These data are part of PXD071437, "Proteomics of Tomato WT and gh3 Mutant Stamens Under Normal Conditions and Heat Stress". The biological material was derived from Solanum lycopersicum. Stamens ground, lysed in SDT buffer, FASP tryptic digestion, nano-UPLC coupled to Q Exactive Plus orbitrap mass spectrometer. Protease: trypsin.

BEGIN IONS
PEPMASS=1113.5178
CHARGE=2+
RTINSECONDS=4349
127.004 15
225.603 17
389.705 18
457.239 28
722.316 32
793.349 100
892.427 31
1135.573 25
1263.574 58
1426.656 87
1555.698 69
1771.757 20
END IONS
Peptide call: GVSNVDVEYEEIVASC[+57.0215]EQAK
Chance of being right: 90%
Monoisotopic mass: 2225.0158 Da; Precursor mass error: +2.4 ppm; Explained intensity: 81%; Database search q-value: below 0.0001; Protein: Major facilitator superfamily (MFS) profile domain-containing protein (A0A3Q7G0U2); Neutral mass: 2225.021 Da; Order taken from the database: G1-V5, D6-V7, E10-I12, S15-K20
Explained peaks:
- 457.239: b5
- 722.316: y6
- 793.349: y7
- 892.427: y8
- 1263.574: y11
- 1426.656: y12
- 1555.698: y13